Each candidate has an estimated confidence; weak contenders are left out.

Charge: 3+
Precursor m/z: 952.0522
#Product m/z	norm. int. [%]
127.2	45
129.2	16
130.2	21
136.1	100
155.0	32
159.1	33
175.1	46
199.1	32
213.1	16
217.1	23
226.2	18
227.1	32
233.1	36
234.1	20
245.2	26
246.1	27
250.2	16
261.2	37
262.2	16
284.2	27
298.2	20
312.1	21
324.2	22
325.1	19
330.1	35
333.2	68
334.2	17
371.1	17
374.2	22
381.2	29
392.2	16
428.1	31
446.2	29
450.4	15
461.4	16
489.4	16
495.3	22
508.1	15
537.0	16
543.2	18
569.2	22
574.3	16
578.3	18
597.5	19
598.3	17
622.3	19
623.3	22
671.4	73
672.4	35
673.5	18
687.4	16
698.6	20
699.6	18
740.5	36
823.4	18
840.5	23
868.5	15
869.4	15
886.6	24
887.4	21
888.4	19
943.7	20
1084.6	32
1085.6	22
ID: unknown
Observed mass: 2853.135 Da

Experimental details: The sample comes from Mus musculus. These spectra were measured on Orbitrap Fusion Lumos. Fragments were measured at unit resolution, so match them within 0.5 m/z.